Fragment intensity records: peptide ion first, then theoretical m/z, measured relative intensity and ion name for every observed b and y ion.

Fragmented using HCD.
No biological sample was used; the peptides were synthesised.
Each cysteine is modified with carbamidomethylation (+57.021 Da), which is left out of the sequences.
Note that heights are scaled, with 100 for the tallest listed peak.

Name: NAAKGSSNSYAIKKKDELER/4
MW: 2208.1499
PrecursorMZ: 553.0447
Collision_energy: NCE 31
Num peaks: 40
175.119 27 y1
186.087 26 b2
257.124 10 b3
304.162 3 y2
365.678 3 b8++
385.219 1 b4
386.900 4 y9+++
395.209 6 y6++
409.194 6 b9++
410.579 12 y10+++
417.246 8 y3
459.256 15 y7++
464.933 12 y11+++
493.944 16 y12+++
523.304 32 y8++
529.273 4 b6
531.958 6 y13+++
546.288 20 y4
555.297 7 b16+++
560.969 5 y14+++
579.846 34 y9++
589.979 5 y15+++
608.987 27 y16+++
615.364 100 y10++
651.685 23 y17+++
661.315 19 y5
675.364 30 y18+++
679.020 5 b19+++
696.896 37 y11++
699.043 14 y19+++
740.412 34 y12++
789.410 19 y6
797.433 8 y13++
817.380 9 b9
832.442 3 b16++
840.949 7 y14++
884.465 4 y15++
912.976 21 y16++
917.505 17 y7
1045.600 4 y8

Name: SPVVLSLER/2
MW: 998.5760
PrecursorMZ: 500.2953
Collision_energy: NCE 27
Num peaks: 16
175.119 5 y1
185.092 29 b2
284.160 49 b3
304.162 3 y2
383.229 29 b4
408.253 2 y7++
417.246 8 y3
456.779 38 y8++
496.313 9 b5
504.278 49 y4
583.345 1 b6
617.362 100 y5
716.430 94 y6
815.499 50 y7
825.472 1 b8
912.551 1 y8

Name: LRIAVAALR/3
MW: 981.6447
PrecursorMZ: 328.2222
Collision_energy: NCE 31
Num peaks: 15
175.119 42 y1
180.124 2 y3++
215.642 1 y4++
227.660 2 b4++
270.192 29 b2
288.203 31 y2
359.240 63 y3
383.277 25 b3
430.277 100 y4
435.288 2 y8++
454.314 92 b4
529.346 9 y5
553.382 27 b5
600.383 1 y6
624.419 5 b6

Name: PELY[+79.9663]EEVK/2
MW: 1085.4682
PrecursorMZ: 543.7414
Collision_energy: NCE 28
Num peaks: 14
147.113 28 y1
227.103 51 b2
246.181 33 y2
340.187 13 b3
375.224 5 y3
430.694 2 y6++
504.266 7 y4
583.216 15 b4
712.259 13 b5
747.296 27 y5
841.302 42 b6
860.380 100 y6
940.370 9 b7
989.423 23 y7

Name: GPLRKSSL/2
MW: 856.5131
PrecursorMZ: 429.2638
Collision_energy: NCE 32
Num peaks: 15
132.102 56 y1
155.081 52 b2
219.134 63 y2
268.166 15 b3
276.684 7 b5++
320.200 70 b6++
363.716 67 b7++
400.753 56 y7++
424.267 37 b4
434.261 15 y4
552.362 78 b5
590.362 67 y5
639.394 100 b6
703.446 89 y6
726.426 33 b7

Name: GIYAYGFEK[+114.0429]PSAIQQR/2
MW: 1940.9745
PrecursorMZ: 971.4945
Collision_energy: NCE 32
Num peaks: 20
171.113 3 b2
175.119 6 y1
303.178 5 y2
334.176 32 b3
405.213 10 b4
431.236 11 y3
521.294 5 y8++
544.320 5 y4
568.277 2 b5
615.357 2 y5
702.389 4 y6
769.392 4 y12++
799.442 100 y7
1041.580 29 y8
1143.547 3 b9
1170.623 22 y9
1317.691 19 y10
1374.712 52 y11
1537.776 20 y12
1608.813 5 y13

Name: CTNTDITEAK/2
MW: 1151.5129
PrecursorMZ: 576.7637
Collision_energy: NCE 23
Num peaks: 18
147.113 11 y1
218.150 31 y2
262.086 65 b2
347.193 11 y3
376.129 12 b3
448.240 31 y4
477.176 11 b4
496.748 2 y9++
561.324 21 y5
592.203 12 b5
676.351 31 y6
705.287 6 b6
777.399 36 y7
806.335 3 b7
891.442 100 y8
935.378 4 b8
992.490 17 y9
1006.415 3 b9

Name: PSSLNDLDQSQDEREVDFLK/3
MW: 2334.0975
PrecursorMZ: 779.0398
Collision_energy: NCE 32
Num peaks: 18
147.113 90 y1
185.092 50 b2
260.197 22 y2
272.124 50 b3
385.208 16 b4
407.265 53 y3
499.251 100 b5
518.277 38 y8++
522.292 13 y4
747.365 68 y12++
804.879 43 y13++
861.421 59 y14++
918.934 44 y15++
964.927 22 b17++
975.956 77 y16++
1032.498 21 y17++
1076.014 42 y18++
1119.530 40 y19++

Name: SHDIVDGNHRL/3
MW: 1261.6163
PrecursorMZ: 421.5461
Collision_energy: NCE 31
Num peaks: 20
132.102 10 y1
213.135 22 y3++
225.098 94 b2
270.156 6 y4++
288.203 27 y2
298.667 31 y5++
340.125 100 b3
356.180 12 y6++
405.714 13 y7++
425.262 39 y3
453.209 59 b4
462.257 2 y8++
519.770 9 y9++
539.305 13 y4
552.278 13 b5
596.326 62 y5
667.305 4 b6
711.353 85 y6
724.326 2 b7
810.422 42 y7

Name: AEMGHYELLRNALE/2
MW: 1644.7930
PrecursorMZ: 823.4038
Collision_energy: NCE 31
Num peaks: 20
201.087 25 b2
332.127 2 b3
389.149 2 b4
526.208 37 b5
602.326 23 y5
629.333 56 y10++
657.844 25 y11++
689.271 18 b6
715.410 32 y6
723.364 40 y12++
787.885 6 y13++
818.314 16 b7
828.494 40 y7
931.398 10 b8
957.536 69 y8
1044.482 5 b9
1120.600 100 y9
1257.659 13 y10
1314.680 16 y11
1445.721 4 y12

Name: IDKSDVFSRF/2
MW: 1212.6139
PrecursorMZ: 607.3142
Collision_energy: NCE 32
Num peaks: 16
166.086 14 y1
229.118 5 b2
322.187 3 y2
357.213 4 b3
409.219 11 y3
444.245 6 b4
493.259 40 y8++
550.772 26 y9++
556.288 24 y4
559.272 6 b5
655.356 32 y5
658.341 3 b6
770.383 39 y6
857.415 100 y7
985.510 19 y8
1100.537 15 y9

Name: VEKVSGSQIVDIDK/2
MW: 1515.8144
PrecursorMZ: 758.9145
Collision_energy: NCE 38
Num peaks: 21
147.113 49 y1
229.118 46 b2
262.140 100 y2
357.213 36 b3
375.224 45 y3
456.282 58 b4
490.251 81 y4
543.314 9 b5
589.319 56 y5
644.859 10 y12++
702.403 19 y6
815.426 8 b8
830.462 5 y7
917.494 7 y8
928.510 6 b9
974.515 19 y9
1027.578 3 b10
1061.547 60 y10
1142.605 7 b11
1160.616 25 y11
1288.711 6 y12

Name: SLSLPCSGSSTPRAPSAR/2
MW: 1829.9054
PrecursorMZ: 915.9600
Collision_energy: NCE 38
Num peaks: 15
175.119 48 y1
201.123 74 b2
246.156 4 y2
288.155 100 b3
430.241 36 y4
501.278 28 y5
543.786 3 y11++
587.302 7 y12++
715.844 86 y14++
754.432 8 y7
772.386 15 y15++
815.902 21 y16++
872.444 4 y17++
1330.642 4 b13
1430.681 16 y14

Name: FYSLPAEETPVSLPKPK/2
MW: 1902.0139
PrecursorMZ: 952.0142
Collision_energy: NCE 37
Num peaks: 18
147.113 6 y1
244.166 92 y2
311.139 100 b2
372.261 7 y3
398.171 71 b3
469.313 72 y4
582.397 11 y5
669.429 19 y6
696.890 6 y13++
768.498 3 y7
865.551 42 y8
878.480 1 y16++
966.598 14 y9
1095.641 8 y10
1224.683 7 y11
1295.721 7 y12
1392.773 33 y13
1592.889 1 y15